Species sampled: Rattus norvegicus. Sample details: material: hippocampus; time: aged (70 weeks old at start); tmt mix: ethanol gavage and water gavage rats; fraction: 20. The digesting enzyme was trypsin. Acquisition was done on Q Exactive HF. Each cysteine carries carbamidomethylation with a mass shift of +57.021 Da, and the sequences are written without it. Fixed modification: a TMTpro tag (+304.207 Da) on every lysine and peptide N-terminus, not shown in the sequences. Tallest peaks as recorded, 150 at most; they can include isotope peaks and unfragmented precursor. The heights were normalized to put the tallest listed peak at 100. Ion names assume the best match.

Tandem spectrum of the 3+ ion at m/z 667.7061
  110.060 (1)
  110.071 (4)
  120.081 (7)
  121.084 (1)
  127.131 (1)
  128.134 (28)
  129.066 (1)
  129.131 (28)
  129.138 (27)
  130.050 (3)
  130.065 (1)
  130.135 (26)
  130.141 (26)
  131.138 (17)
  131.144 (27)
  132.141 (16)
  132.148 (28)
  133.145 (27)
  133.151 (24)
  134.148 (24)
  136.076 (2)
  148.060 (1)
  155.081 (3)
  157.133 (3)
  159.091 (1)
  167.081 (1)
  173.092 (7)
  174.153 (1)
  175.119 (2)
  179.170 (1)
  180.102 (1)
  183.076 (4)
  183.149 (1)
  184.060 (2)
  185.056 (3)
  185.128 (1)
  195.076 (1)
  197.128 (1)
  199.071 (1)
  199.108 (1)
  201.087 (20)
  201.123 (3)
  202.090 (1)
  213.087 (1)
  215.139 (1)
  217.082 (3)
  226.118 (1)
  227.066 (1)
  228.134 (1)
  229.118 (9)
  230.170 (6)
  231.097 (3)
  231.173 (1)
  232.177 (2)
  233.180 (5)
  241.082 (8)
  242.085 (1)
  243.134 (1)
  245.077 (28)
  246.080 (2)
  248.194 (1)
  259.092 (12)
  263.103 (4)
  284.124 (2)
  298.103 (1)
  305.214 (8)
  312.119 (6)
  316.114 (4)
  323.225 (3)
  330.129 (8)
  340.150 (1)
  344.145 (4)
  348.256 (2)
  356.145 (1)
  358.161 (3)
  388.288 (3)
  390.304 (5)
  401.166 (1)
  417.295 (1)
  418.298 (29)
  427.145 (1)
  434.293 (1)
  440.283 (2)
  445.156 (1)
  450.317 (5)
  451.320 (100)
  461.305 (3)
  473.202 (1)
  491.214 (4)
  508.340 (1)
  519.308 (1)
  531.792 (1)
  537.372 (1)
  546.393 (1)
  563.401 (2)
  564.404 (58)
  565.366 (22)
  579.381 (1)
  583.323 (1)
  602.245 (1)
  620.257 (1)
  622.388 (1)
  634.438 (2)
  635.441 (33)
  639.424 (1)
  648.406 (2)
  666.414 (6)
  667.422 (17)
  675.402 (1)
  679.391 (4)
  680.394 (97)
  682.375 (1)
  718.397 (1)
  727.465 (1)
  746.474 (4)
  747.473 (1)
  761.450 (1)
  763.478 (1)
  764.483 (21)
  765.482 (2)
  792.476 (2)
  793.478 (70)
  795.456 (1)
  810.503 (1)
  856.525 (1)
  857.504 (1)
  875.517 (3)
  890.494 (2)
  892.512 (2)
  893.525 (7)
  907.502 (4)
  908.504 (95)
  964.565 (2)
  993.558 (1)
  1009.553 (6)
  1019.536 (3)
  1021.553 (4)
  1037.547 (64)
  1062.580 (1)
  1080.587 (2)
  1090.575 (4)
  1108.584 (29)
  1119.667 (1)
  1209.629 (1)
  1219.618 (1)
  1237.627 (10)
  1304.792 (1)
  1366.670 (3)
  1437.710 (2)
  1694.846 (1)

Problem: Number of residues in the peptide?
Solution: Length: 12 residues.

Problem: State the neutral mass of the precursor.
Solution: 2000.096 Da, obtained as 3 × (m/z − 1.00728).

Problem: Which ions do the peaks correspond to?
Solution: 451.320 [y_1], 564.404 [y_2], 635.441 [y_3], 764.483 [y_4], 893.525 [y_5], 964.565 [y_6], 418.298 [b_1], 565.366 [b_2], 680.394 [b_3], 793.478 [b_4], 908.504 [b_5], 1037.547 [b_6], 1108.584 [b_7], 1237.627 [b_8], 1366.670 [b_9], 1437.710 [b_10], 434.293 [y_1-NH3], 546.393 [y_2-H2O], 746.474 [y_4-H2O], 875.517 [y_5-H2O], 890.494 [b_5-H2O], 1019.536 [b_6-H2O], 1090.575 [b_7-H2O], 1219.618 [b_8-H2O], 390.304 [a_1], 537.372 [a_2], 765.482 [a_4], 1009.553 [a_6], 1080.587 [a_7], 1209.629 [a_8], 157.133 [int(AI-CO)], 173.092 [int(EA-CO)], 183.076 [int(EA-H2O)], 185.128 [int(AI)], 201.087 [int(EA)], 201.123 [int(DI-CO)], 217.082 [int(DE-CO)], 227.066 [int(DE-H2O)], 229.118 [int(DI)], 231.097 [int(EE-CO)], 241.082 [int(EE-H2O)], 245.077 [int(DE)], 259.092 [int(EE)], 263.103 [int(FD)], 298.103 [int(DEA-H2O)], 312.119 [int(EAE-H2O)], 316.114 [int(DEA)], 330.129 [int(EAE)], 340.150 [int(IDE-H2O)], 344.145 [int(DID)], 358.161 [int(IDE)], 401.166 [int(AEEA)], 445.156 [int(DEAE)], 491.214 [int(FDID)], 120.081 [Imm-F], 305.214 [cleaved tag], 127.131 [reporter], 128.134 [reporter], 129.131 [reporter], 129.138 [reporter], 130.135 [reporter], 130.141 [reporter], 131.138 [reporter], 131.144 [reporter], 132.141 [reporter], 132.148 [reporter], 133.145 [reporter], 133.151 [reporter], 134.148 [reporter], 121.084 [Imm-F iso1], 202.090 [int(EA) iso1], 242.085 [int(EE-H2O) iso1], 246.080 [int(DE) iso1], 747.473 [y_4-H2O iso1]

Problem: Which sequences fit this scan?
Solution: IFDIDEAEEAIK (99%)